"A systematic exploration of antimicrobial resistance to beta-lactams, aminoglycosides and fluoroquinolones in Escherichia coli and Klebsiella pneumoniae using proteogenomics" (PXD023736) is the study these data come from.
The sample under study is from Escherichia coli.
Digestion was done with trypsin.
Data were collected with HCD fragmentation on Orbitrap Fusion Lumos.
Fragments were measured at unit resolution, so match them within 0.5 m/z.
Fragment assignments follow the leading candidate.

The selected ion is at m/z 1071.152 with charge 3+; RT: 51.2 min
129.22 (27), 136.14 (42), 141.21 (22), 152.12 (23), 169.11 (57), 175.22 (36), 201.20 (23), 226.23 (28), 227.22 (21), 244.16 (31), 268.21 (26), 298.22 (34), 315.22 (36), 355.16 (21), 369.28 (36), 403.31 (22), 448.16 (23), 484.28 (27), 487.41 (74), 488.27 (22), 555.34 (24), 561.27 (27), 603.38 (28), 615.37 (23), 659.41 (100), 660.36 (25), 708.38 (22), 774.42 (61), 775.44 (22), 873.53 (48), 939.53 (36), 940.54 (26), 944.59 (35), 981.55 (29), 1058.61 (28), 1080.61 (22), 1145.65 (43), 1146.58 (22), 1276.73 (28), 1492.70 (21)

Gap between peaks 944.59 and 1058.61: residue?
Observed 114.02, residue mass 114.04, matched to asparagine (N).

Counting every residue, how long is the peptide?
Residues: 29.

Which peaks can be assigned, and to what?
- y1, 175.22
- y4, 487.41
- y4++, 244.16
- y6, 659.41
- y7, 774.42
- y8, 873.53
- y9, 944.59
- y10, 1058.61
- y11, 1145.65
- y12, 1276.73
- y14, 1492.70
- b3, 448.16
- b4, 561.27
- b5, 708.38
- b8, 981.55
- b9, 1080.61
- immonium Y, 136.14
- y4 isotope, 488.27
- y6 isotope, 660.36
- y11 isotope, 1146.58

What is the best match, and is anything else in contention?
YM(+15.99)HLFSGEVEDQPAVTDMSNAVDGDLQAR (almost certain, 99%)